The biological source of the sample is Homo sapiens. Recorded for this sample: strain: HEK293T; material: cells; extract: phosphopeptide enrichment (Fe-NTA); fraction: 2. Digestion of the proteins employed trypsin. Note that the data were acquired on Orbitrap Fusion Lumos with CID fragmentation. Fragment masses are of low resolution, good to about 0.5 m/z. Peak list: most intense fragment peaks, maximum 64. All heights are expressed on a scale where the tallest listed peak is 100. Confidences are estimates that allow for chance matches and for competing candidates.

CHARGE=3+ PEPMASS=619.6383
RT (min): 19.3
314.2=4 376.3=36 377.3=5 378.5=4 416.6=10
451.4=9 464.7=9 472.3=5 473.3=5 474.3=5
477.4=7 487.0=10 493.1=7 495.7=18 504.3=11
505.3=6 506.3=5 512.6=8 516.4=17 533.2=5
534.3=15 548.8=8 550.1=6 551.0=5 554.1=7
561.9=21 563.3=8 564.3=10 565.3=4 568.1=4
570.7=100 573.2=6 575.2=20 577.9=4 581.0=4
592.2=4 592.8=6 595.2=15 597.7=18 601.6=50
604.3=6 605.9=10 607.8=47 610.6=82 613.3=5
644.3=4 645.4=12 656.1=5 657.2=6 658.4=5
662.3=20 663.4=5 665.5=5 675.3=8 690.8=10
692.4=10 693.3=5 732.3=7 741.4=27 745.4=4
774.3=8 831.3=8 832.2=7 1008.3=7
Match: (tmt)-APS(ph)PTSSAGEEGTK(tmt) 55%; (tmt)-APSPTS(ph)SAGEEGTK(tmt) 20%; (tmt)-APSPTSS(ph)AGEEGTK(tmt) 15%; (tmt)-APSPT(ph)SSAGEEGTK(tmt) 10%
Too few site-determining ions to place the modification firmly.
Peak annotations (best match): 376.3 [y1]; 741.4 [b13²⁺]; 662.3 [b4 or b11²⁺]; 597.7 [b10²⁺]; 516.4 [y3-H2O]; 534.3 [y3]; 645.4 [y4-H2O]; 504.3 [y8²⁺]; 692.4 [b13-H3PO4²⁺]; 564.3 [b4-H3PO4]; 690.8 [b12²⁺]; 548.8 [b10-H3PO4²⁺]; 477.4 [y2]; 1008.3 [b8]; 665.5 [b5-H3PO4]; 613.3 [b11-H3PO4²⁺]; 377.3 [y1 M+1]; 745.4 [b5-H2O]; 644.3 [b4-H2O]